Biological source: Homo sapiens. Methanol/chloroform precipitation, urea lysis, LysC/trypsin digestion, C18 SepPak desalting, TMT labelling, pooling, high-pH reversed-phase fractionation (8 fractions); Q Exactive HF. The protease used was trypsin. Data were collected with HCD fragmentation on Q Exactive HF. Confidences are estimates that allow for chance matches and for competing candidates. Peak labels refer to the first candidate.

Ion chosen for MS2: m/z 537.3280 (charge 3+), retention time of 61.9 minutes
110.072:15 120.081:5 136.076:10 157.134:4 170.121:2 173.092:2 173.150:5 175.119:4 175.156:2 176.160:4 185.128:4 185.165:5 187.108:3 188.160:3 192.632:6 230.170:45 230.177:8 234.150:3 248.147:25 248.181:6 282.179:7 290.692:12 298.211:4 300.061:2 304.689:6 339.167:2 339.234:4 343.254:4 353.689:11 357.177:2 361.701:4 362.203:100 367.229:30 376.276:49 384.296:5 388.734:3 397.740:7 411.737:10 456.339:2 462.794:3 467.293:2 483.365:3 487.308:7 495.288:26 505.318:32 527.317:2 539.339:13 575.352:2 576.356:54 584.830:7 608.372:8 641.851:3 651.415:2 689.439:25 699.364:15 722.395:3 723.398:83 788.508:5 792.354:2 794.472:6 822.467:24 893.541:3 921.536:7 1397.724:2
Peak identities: 376.276 = y1 +K[TMT6plex] | 505.318 = y2 +E | 576.356 = y3 +A | 689.439 = y4 +I | 788.508 = y5 +V | 367.229 = b1 +[TMT6plex]-H | 495.288 = b2 +Q | 248.147 = b2++ | 608.372 = b3 +L | 304.689 = b3++ | 723.398 = b4 +D | 362.203 = b4++ | 822.467 = b5 +V | 411.737 = b5++ | 921.536 = b6 +V | 487.308 = y2-H2O | 353.689 = b4-NH3++ | 339.234 = a1 | 467.293 = a2 | 794.472 = a5 | 893.541 = a6 | 157.134 = internal-IA-CO | 185.128 = internal-IA | 357.177 = internal-QLD | 110.072 = H immonium | 230.170 = cleaved tag
Proposed sequence: [TMT6plex]-HQLDVVIAEK[TMT6plex] (confidence 99%)
Monoisotopic mass: 1608.9605 Da; Matched intensity: 77%; Bonds covered: 9 of 9; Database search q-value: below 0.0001; From protein: A-kinase anchor protein 9 (AKAP9, Q99996); Position in protein: 2386-2395; Residues whose order the peaks leave open: none